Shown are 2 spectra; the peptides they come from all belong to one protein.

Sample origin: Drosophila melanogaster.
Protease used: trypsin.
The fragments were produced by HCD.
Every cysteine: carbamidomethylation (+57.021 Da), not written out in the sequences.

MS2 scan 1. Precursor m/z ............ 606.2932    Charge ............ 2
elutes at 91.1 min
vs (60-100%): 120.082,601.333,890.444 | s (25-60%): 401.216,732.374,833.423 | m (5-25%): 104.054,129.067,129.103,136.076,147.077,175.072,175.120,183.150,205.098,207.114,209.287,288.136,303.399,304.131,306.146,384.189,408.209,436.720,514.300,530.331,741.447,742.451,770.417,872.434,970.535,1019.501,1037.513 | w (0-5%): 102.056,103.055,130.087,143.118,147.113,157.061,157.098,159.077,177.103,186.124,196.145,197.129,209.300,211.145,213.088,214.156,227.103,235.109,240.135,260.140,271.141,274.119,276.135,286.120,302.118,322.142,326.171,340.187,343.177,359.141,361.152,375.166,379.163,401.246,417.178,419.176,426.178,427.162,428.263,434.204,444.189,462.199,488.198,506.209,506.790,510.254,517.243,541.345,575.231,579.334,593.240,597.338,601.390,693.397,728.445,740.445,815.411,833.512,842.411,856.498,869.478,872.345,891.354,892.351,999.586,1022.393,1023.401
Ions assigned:
175.120  y1
401.216  y3
514.300  y4
601.333  y5
732.374  y6
833.423  y7
890.444  y8
1037.513  y9
175.072  b2
322.142  b3
379.163  b4
384.189  y3-NH3
815.411  y7-H2O
408.209  y7-H2O²⁺
872.434  y8-H2O
436.720  y8-H2O²⁺
1019.501  y9-H2O
510.254  y9-H2O²⁺
157.061  b2-H2O
304.131  b3-H2O
361.152  b4-H2O
462.199  b5-H2O
593.240  b6-H2O
147.077  a2
159.077  int(GT)
177.103  int(FG-CO)
183.150  int(LP-CO)
205.098  int(FG)
207.114  int(SF-CO)
211.145  int(LP)
227.103  int(PE)
235.109  int(SF)
288.136  int(FGT-H2O)
306.146  int(FGT)
340.187  int(LPE)
102.056  Imm-E
104.054  Imm-M
120.082  Imm-F
Matches: {"SSFGTMSLPER": 0.99}

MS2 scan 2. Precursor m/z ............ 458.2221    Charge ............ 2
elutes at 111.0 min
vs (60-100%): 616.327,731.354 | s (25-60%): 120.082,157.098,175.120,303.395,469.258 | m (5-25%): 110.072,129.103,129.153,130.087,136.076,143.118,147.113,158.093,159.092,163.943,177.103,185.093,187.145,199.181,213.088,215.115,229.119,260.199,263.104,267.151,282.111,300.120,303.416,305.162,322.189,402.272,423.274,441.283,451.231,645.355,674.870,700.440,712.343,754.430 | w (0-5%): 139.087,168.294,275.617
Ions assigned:
175.120  y1
322.189  y2
469.258  y3
616.327  y4
731.354  y5
185.093  b2
300.120  b3
158.093  y1-NH3
305.162  y2-NH3
282.111  b3-H2O
157.098  a2
213.088  int(PD)
263.104  int(DF)
120.082  Imm-F
Matches: {"SPDFFFR": 0.99}

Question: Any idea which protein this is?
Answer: Persulfide dioxygenase ETHE1, mitochondrial (CG30022;CG30023, Q86PD3).

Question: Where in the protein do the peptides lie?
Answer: SSFGTMSLPER (31-41), SPDFFFR (45-51).

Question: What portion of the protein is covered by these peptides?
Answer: Coverage by residue: 18 of 279 (6%).